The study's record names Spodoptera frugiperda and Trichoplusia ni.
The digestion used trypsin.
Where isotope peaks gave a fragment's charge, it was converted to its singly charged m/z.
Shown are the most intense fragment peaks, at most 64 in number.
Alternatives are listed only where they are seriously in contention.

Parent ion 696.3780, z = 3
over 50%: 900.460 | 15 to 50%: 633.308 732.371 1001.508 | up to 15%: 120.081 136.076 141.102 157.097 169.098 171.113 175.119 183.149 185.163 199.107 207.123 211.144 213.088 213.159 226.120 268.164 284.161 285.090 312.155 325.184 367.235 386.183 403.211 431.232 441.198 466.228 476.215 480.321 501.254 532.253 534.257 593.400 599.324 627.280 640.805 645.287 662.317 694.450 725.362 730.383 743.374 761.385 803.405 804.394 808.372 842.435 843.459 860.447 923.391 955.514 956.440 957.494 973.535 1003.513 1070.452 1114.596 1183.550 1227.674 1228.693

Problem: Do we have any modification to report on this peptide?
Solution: Nope.

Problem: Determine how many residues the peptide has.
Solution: It contains 20 residues.

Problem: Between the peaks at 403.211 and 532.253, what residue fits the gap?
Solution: The peaks are 129.042 apart, matching glutamate (E) with residue mass 129.043.

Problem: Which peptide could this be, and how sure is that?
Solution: VGSSYPAVVLITPAVTEPMR (prob. 99%)

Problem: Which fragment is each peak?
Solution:
| m/z | ion |
|---|---|
| 136.076 | imm(Y) |
| 141.102 | internal PA-CO |
| 157.097 | b2 |
| 169.098 | internal PA |
| 171.113 | internal AV |
| 175.119 | y1 |
| 185.163 | internal VL-CO |
| 199.107 | internal TP |
| 213.159 | internal VL |
| 226.120 | b3-H2O |
| 268.164 | internal PAV |
| 367.235 | internal PAVV |
| 386.183 | y3-NH3 |
| 403.211 | y3 |
| 476.215 | b5-H2O |
| 480.321 | internal PAVVL |
| 501.254 | y9^2 |
| 532.253 | y4 |
| 593.400 | internal PAVVLI |
| 633.308 | y5 |
| 662.317 | b7 |
| 732.371 | y6 |
| 743.374 | b8-H2O |
| 761.385 | b8 |
| 803.405 | y7 |
| 842.435 | b9-H2O |
| 860.447 | b9 |
| 900.460 | y8 |
| 955.514 | b10-H2O |
| 957.494 | y18-NH3^2 |
| 973.535 | b10 |
| 1001.508 | y9 |
| 1114.596 | y10 |
| 1227.674 | y11 |

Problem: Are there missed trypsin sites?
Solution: There are none.

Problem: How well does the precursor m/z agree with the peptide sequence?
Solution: Using the theoretical m/z of 696.3784, one obtains an error of -0.5 ppm.